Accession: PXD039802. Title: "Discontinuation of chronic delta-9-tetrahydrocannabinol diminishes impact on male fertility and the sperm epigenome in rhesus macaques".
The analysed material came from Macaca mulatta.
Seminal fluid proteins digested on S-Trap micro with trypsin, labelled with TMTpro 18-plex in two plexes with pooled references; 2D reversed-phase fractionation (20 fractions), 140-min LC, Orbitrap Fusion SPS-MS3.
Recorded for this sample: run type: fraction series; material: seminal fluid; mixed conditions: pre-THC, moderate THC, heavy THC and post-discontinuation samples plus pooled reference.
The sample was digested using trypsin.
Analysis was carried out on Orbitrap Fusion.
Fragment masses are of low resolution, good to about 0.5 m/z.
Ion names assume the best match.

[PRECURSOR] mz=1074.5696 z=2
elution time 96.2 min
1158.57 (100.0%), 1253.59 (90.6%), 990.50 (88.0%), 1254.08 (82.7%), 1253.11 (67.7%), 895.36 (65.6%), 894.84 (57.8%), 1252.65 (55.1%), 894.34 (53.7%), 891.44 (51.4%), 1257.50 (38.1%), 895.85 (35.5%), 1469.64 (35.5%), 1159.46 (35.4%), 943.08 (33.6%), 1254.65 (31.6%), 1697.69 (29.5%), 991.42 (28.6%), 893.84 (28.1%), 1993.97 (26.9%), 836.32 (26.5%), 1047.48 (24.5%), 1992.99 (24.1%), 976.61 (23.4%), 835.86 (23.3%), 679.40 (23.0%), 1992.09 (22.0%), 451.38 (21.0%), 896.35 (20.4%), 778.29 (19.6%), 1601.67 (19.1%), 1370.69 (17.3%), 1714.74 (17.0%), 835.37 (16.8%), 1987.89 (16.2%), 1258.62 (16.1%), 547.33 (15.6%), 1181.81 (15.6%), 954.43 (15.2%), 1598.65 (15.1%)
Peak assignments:
m/z 1158.57: y7
m/z 990.50: b6
m/z 891.44: b5
m/z 1257.50: y8
m/z 1469.64: b10
m/z 1159.46: y7 M+1
m/z 1697.69: b12
m/z 991.42: b6 M+1
m/z 1047.48: b7
m/z 679.40: y3
m/z 451.38: y1
m/z 778.29: b4
m/z 1601.67: y11
m/z 1370.69: y9
m/z 1714.74: y12
m/z 1258.62: y8 M+1
m/z 547.33: b2
m/z 954.43: y5
m/z 1598.65: b11
Match: [TMTpro]-EIC[Carbamidomethyl]ALVGFC[Carbamidomethyl]DEVK[TMTpro]
Probability: 0.99
Chemical formula: C82[13C]14H156N18[15N]4O28S2
Calculated mass: 2147.1252 Da
Precursor mass error: -0.3 ppm
Measured neutral mass: 2147.125 Da